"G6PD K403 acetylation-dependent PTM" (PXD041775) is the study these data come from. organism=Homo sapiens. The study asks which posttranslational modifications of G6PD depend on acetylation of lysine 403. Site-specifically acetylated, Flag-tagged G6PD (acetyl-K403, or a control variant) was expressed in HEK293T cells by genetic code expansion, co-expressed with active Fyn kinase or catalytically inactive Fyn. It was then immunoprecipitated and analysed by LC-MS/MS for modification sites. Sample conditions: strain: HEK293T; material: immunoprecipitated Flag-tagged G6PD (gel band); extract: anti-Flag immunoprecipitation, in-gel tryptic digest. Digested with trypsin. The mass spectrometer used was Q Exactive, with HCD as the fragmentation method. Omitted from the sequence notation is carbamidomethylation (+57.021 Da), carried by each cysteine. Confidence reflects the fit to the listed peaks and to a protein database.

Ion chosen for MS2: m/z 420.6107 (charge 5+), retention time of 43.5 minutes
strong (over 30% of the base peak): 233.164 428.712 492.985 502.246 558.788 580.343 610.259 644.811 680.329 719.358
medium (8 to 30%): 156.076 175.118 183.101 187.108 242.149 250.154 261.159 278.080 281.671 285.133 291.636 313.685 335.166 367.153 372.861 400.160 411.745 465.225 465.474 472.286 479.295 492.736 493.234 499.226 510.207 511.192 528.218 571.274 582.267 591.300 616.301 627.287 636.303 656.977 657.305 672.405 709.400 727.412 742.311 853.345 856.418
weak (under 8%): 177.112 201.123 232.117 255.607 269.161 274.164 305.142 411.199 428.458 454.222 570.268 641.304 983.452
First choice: LQFHDVAGDIFHQQCKR
Match confidence: near certain, 99%
Formula: C92H139N29O26S | Monoisotopic mass: 2098.0167 Da | Measured neutral mass: 2098.017 Da
Fragment annotation:
175.118 → y1
233.164 → internal IF-CO
242.149 → b2
261.159 → internal IF
285.133 → internal FH
335.166 → y7³⁺
372.861 → y8³⁺
400.160 → internal FHD
411.199 → y9³⁺
428.712 → y6²⁺
499.226 → internal FHDV
502.246 → y7²⁺
528.218 → internal QFHD
558.788 → y8²⁺
591.300 → y4
616.301 → y9²⁺
636.303 → y10-NH3²⁺
641.304 → b5
644.811 → y10²⁺
680.329 → y11²⁺
719.358 → y5
856.418 → y6
983.452 → b9